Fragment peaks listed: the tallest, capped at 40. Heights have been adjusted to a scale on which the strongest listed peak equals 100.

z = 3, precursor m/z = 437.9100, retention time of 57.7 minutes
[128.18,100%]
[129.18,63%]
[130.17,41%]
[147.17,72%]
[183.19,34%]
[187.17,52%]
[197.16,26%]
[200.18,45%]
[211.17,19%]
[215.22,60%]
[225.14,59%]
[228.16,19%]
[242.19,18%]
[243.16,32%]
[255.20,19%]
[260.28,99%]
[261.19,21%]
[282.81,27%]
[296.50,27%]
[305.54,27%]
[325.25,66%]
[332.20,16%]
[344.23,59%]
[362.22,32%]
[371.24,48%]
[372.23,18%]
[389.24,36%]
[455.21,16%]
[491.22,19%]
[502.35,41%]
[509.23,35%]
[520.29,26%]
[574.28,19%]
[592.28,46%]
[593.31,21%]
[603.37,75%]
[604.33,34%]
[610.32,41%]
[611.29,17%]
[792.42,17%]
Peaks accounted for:
- 147.17: y1 +K
- 260.28: y2 +L
- 389.24: y3 +E
- 502.35: y4 +I
- 603.37: y5 +T
- 243.16: b2 +[+42.0106]-LS
- 509.23: b4 +HE
- 255.20: b4^2
- 610.32: b5 +T
- 305.54: b5^2
- 242.19: y2-18
- 225.14: b2-18
- 362.22: b3-18
- 491.22: b4-18
- 792.42: b7-18
- 574.28: b10-18^2
- 128.18: a1
- 215.22: a2
- 604.33: y5 M+1
- 611.29: b5 M+1
Proposed sequence: [+42.0106]-LSHETVTIELK, very likely, 90%
Molecular formula: C58H98N14O20
Calculated mass: 1310.7082 Da
Mass error: -0.0 ppm
Intensity explained: 55%
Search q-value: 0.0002

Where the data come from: Species in the dataset: Homo sapiens and Mus musculus. The sample: extract: in-gel tryptic digest. The digestion used trypsin. Mass spectrometer Orbitrap Fusion Lumos, fragmentation HCD. Fragment masses are of low resolution, good to about 0.5 m/z.